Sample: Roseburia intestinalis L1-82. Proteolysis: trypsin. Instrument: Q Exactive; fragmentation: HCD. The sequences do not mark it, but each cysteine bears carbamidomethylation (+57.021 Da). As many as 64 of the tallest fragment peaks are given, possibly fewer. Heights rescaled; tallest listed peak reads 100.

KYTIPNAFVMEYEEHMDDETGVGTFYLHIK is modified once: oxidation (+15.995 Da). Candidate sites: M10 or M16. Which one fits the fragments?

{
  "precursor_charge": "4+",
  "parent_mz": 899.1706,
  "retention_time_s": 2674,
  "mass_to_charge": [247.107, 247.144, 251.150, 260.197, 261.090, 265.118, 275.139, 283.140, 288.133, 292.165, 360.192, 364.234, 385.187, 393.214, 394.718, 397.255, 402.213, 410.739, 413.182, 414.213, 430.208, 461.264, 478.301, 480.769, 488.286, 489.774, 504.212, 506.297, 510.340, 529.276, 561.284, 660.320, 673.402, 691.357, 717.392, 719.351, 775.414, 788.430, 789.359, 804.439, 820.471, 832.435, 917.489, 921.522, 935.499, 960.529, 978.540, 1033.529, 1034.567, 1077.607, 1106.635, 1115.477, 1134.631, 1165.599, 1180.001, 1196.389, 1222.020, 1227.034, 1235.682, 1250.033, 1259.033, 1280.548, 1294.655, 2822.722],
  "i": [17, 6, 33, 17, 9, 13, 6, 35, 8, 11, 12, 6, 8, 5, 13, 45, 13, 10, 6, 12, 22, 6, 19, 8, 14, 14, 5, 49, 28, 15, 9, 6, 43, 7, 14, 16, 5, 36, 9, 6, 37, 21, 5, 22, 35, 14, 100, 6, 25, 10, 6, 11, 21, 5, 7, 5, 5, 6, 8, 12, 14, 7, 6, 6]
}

b_10 at 1165.599 and b_11 at 1294.655 can be explained by M16 but not by M10. The modification resides on M16; written in full, KYTIPNAFVMEYEEHM(+15.99)DDETGVGTFYLHIK.

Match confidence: very high, 98%
Fragment ions:
247.11 int(YT-H2O)
247.14 int(FV)
251.15 int(LH)
260.20 y_2
261.09 int(ME)
265.12 int(YT)
275.14 b_2-NH3
283.14 int(PNA)
292.17 b_2
364.23 int(LHI)
393.21 b_3
394.72 b_7²⁺
397.26 y_3
410.74 y_6²⁺
414.21 int(YLH)
430.21 int(PNAF)
461.26 y_7²⁺
478.30 a_4
480.77 y_8-H2O²⁺
488.29 b_4-H2O
489.77 y_8²⁺
506.30 b_4
510.34 y_4
529.28 int(PNAFV)
561.28 int(FYLH)
660.32 int(PNAFVM)
673.40 y_5
717.39 b_6
788.43 b_7
820.47 y_6
917.49 b_8-H2O
921.52 y_7
935.50 b_8
960.53 y_8-H2O
978.54 y_8
1034.57 b_9
1077.61 y_9
1115.48 b_18²⁺
1134.63 y_10
1165.60 b_10
1180.00 b_19²⁺
1222.02 b_20-NH3²⁺
1235.68 y_11
1250.03 b_21-H2O²⁺
1259.03 b_21²⁺
1280.55 y_21²⁺
1294.66 b_11